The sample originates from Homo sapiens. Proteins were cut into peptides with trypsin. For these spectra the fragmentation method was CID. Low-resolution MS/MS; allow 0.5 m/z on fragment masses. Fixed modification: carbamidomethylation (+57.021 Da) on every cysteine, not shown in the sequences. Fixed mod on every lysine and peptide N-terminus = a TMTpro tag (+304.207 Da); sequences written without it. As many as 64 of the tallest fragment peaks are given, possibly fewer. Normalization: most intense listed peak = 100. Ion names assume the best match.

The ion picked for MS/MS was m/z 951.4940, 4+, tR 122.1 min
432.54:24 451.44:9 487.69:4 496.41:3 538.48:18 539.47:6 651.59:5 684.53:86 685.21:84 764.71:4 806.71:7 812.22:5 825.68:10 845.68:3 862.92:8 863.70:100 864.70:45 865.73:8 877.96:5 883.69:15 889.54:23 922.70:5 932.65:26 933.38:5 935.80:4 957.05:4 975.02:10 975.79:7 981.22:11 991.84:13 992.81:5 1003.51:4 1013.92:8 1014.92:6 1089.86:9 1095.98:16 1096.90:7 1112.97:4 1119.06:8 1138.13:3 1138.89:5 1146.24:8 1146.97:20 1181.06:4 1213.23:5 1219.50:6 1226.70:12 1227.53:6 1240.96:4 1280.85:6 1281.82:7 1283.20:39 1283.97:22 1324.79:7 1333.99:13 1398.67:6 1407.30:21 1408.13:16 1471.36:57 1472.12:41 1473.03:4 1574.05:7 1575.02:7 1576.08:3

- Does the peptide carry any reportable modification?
  No.

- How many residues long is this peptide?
  It contains 25 residues.

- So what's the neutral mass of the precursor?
  Subtract 1.00728 from the m/z and multiply the result by 4: 3801.947 Da.

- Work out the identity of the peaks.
  863.70 = y5+, 684.53 = b7++, 864.70 = y5+ 13C, 432.54 = y5++, 538.48 = y2+, 1095.98 = b14++, 991.84 = y6+, 451.44 = y1+, 1146.24 = b15++, 806.71 = b9++, 539.47 = y2+ 13C, 1138.89 = y7+, 651.59 = y3+, 992.81 = y6+ 13C, 935.80 = b6+, 496.41 = y6++, 845.68 = y5-H2O+

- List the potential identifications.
  #1 AGEMELKPFNGEDYTCITFQPDLSK: 0.99